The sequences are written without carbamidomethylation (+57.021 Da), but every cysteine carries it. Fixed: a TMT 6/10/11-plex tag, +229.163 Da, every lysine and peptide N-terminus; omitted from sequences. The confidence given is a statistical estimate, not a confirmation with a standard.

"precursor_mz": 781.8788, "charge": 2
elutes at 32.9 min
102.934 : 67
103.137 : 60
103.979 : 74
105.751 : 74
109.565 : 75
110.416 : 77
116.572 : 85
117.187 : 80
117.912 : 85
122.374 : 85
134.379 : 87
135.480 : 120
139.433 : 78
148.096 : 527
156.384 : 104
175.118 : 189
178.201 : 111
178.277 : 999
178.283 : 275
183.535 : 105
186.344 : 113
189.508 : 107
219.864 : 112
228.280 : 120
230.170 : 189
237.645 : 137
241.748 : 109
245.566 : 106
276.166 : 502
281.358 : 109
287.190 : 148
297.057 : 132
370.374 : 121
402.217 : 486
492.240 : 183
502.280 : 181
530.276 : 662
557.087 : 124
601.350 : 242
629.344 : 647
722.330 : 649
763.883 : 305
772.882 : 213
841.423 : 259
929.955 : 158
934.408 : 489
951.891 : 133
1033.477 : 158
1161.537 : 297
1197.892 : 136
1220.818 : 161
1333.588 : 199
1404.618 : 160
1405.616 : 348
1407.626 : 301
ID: GDQVPDTESETR
How sure: 0.99
Modified residues: only the fixed ones
Chemical formula: C60[13C]4H104N17[15N]O27
Calculated monoisotopic mass: 1561.7423 Da
Mass error: +0.5 ppm
Backbone bonds with an ion: 8 of 11
Source protein: Complement C3 (C3, A0A8C0NYP3)
Protein positions: 1018-1029
Neutral mass: 1561.743 Da
Assigned peaks: 175.118 = y1, 230.170 = intact tag, 276.166 = y2, 287.190 = b1, 402.217 = b2, 492.240 = y4, 502.280 = a3, 530.276 = b3, 601.350 = a4, 629.344 = b4, 722.330 = y6, 841.423 = b6, 934.408 = y8, 1033.477 = y9, 1161.537 = y10

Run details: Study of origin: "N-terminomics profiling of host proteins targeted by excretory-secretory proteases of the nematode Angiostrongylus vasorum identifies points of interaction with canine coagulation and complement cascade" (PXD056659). The study's record names Canis lupus familiaris and Angiostrongylus vasorum. Recorded for this sample: material: serum; health: healthy; tmt channels: Angiostrongylus vasorum ESP-treated and PBS control, 5 dogs each; extract: post-polymer N-terminal peptides (TAILS). Cleaved with trypsin. The instrument in this experiment was Orbitrap Fusion Lumos; ions were fragmented by HCD.